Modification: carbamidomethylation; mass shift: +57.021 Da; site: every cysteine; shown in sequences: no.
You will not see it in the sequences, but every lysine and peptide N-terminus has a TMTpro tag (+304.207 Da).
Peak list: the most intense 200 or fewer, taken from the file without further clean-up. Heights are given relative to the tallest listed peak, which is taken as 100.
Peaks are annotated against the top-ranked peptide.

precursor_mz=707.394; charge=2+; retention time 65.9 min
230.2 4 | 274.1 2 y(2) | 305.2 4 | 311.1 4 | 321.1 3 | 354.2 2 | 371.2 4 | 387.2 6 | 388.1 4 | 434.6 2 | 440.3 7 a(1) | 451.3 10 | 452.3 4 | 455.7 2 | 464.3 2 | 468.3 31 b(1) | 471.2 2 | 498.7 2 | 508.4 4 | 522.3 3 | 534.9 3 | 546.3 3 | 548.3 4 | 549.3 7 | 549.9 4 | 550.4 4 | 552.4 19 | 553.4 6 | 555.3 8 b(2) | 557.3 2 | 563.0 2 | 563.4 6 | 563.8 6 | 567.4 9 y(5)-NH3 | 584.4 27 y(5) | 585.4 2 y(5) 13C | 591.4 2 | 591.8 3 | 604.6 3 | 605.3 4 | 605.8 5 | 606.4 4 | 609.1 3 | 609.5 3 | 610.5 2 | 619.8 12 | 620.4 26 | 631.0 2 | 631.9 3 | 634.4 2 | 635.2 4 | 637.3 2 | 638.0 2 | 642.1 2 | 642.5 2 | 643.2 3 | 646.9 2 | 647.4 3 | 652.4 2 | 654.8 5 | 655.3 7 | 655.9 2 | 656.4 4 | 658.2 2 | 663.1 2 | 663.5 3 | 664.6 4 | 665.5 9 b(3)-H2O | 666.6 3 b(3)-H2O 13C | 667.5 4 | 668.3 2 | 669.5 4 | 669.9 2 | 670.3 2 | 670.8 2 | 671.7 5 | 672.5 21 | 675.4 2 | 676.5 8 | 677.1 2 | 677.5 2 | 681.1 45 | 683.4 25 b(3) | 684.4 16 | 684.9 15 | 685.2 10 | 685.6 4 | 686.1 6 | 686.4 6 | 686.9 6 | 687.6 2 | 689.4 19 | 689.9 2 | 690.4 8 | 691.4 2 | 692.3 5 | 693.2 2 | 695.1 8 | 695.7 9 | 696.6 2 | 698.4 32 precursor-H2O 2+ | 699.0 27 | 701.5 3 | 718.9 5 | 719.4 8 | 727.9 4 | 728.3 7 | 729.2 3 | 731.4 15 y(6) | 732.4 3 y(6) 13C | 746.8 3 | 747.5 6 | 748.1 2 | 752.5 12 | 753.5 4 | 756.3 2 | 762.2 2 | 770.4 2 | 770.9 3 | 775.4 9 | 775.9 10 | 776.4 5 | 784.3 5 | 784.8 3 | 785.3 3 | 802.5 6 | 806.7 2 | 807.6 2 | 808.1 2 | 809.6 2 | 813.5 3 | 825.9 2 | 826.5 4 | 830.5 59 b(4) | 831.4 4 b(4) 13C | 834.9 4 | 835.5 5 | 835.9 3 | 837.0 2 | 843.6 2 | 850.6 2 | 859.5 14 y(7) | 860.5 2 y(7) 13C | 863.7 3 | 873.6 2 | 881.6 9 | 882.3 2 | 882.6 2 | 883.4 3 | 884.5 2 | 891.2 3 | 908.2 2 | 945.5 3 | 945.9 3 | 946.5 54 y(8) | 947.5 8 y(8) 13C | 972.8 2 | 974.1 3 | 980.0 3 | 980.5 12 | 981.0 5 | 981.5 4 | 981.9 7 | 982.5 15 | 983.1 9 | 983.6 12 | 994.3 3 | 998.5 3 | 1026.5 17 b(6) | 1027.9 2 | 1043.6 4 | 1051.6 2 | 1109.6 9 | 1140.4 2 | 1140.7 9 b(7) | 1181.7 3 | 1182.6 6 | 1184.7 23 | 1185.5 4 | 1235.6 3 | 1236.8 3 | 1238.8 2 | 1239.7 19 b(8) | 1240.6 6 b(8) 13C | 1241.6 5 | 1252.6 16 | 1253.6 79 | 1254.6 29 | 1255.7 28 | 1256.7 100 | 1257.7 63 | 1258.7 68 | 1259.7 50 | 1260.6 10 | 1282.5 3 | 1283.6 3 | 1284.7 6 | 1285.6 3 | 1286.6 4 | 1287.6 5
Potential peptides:
1. YSQFPVNVR, 99%
Formula: C59[13C]7H101N15[15N]2O17; Calculated monoisotopic mass: 1412.7737 Da; Intensity explained: 22%; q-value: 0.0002; Protein match: Transcription-repair-coupling factor (mfd, A0A291QA05); Location: 699-707; Taxon: Streptomyces formicae; Neutral mass: 1412.773 Da; Residues the ladder does not order: P5-V6

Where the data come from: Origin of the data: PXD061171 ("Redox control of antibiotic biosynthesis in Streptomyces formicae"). Species of origin: Streptomyces formicae. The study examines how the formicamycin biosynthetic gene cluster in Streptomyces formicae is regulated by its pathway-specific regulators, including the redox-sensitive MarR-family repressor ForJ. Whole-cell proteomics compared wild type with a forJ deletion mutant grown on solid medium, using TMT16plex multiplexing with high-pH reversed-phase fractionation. Conditions of this sample: material: whole-cell biomass; medium: SFM agar; time: 5 days growth. Peptides were generated by digestion with trypsin. Spectra from Orbitrap Eclipse, fragmentation method CID. MS2 resolution: low (0.5 m/z tolerance).